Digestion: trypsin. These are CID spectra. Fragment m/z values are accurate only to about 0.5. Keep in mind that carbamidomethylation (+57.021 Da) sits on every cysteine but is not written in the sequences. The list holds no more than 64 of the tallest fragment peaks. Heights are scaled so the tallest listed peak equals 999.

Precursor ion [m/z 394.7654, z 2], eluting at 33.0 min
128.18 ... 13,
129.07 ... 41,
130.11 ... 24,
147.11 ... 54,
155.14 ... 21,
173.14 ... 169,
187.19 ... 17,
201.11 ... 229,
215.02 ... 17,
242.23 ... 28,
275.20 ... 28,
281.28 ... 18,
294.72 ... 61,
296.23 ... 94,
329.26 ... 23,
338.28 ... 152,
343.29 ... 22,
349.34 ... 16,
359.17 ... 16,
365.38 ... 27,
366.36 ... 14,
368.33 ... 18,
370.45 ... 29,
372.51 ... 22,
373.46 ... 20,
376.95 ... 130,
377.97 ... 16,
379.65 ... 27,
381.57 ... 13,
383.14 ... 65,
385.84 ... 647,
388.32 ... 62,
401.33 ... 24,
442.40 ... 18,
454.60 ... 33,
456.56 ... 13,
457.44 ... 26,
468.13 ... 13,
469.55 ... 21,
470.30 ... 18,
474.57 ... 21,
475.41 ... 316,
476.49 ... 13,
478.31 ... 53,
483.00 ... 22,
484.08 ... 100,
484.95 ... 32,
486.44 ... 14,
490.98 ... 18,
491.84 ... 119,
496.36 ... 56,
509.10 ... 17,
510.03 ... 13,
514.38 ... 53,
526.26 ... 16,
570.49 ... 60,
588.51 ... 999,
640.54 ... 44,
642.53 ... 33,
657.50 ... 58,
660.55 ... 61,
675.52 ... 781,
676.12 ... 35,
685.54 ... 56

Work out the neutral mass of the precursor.
787.516 Da, calculated as (m/z − 1.00728) × 2.

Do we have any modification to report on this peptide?
Nope.

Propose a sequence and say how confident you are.
ISLSIKK
How sure: confident

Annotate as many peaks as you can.
147.11 -> y1+, 173.14 -> a2+, 201.11 -> b2+, 275.20 -> y2+, 294.72 -> y5++, 296.23 -> b3-H2O+, 338.28 -> y6++, 385.84 -> precursor-H2O++, 388.32 -> y3+, 401.33 -> b4+, 457.44 -> y4-H2O+, 475.41 -> y4+, 476.49 -> y4+ 13C, 496.36 -> b5-H2O+, 514.38 -> b5+, 570.49 -> y5-H2O+, 588.51 -> y5+, 642.53 -> b6+, 657.50 -> y6-H2O+, 675.52 -> y6+

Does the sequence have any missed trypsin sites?
Count: 1. Location: after K6.